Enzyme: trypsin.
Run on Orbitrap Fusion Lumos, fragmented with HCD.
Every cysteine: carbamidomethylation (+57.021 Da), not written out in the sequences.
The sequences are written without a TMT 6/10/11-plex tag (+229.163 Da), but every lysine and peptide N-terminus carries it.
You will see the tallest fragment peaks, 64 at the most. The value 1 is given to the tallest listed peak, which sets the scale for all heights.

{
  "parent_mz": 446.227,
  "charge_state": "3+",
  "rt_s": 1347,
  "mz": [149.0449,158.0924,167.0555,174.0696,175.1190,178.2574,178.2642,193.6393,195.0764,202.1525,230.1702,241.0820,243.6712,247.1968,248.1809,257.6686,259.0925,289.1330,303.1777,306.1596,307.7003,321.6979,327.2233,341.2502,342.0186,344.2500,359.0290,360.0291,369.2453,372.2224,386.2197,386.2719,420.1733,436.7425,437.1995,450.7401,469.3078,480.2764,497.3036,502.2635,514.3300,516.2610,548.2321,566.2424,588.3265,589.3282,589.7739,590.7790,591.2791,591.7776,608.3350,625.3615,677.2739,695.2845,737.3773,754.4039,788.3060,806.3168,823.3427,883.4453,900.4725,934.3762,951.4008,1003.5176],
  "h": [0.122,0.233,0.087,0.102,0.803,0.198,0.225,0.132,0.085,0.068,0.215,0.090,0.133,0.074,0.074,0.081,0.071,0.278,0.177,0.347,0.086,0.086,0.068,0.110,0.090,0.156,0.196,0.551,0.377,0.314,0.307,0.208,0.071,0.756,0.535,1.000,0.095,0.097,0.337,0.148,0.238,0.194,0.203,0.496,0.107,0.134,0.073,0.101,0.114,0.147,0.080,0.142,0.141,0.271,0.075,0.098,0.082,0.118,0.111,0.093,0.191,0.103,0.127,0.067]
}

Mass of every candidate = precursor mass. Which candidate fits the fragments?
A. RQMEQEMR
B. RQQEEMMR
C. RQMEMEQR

Option B, RQQEEMMR.

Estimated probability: 99%
Matched peaks:
175.1190 → y1
306.1596 → y2
437.1995 → y3
566.2424 → y4
695.2845 → y5
823.3427 → y6
951.4008 → y7
386.2719 → b1
193.6393 → b1 2+
514.3300 → b2
257.6686 → b2 2+
321.6979 → b3 2+
386.2197 → b4 2+
900.4725 → b5
450.7401 → b5 2+
516.2610 → b6 2+
158.0924 → y1-NH3
289.1330 → y2-NH3
420.1733 → y3-NH3
548.2321 → y4-H2O
677.2739 → y5-H2O
806.3168 → y6-NH3
934.3762 → y7-NH3
497.3036 → b2-NH3
625.3615 → b3-NH3
754.4039 → b4-NH3
883.4453 → b5-NH3
241.0820 → internal-EE-H2O
259.0925 → internal-EE
230.1702 → tag ion